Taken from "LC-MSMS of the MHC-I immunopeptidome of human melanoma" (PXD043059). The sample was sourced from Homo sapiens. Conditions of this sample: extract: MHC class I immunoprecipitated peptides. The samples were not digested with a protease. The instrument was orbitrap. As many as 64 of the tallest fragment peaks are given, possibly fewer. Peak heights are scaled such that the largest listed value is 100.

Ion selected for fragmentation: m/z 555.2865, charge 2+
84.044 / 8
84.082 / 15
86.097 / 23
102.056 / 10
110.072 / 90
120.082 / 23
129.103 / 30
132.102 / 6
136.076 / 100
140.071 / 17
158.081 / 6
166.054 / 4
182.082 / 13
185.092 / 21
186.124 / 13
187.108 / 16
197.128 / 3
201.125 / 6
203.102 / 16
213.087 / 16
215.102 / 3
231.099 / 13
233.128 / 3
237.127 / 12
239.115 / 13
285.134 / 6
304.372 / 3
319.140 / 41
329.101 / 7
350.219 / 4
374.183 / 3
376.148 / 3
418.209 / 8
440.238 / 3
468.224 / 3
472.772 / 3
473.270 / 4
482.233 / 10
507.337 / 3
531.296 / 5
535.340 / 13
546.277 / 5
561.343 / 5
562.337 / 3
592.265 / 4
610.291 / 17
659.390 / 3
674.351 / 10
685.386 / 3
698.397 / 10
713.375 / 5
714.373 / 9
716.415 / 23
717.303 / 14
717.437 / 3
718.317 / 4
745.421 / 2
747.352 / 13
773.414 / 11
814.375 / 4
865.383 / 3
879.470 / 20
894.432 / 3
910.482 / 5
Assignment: ETYGKIVHY
Confidence in the match: almost certain
Mods: none
Chemical formula: C52H76N12O15
Monoisotopic mass: 1108.5553 Da
Backbone bonds with an ion: 7 of 8
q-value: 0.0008
Protein match: Myotonin-protein kinase (DMPK, Q09013)
Location: 285-293
Protein's organism: Homo sapiens
Measured neutral mass: 1108.558 Da
Marked peaks: [(182.082, "y1"), (319.140, "y2"), (418.209, "y3"), (531.296, "y4"), (659.390, "y5"), (716.415, "y6"), (879.470, "y7"), (440.238, "y7(2+)"), (231.099, "b2"), (213.087, "b2-18"), (376.148, "b3-18"), (674.351, "b6-18"), (773.414, "b7-18"), (910.482, "b8-18"), (102.056, "a1"), (203.102, "a2"), (546.277, "precursor-18(2+)"), (186.124, "internal GK"), (350.219, "internal IVH"), (84.044, "imm E-18"), (84.082, "imm K-17"), (86.097, "imm L/I"), (110.072, "imm H"), (136.076, "imm Y")]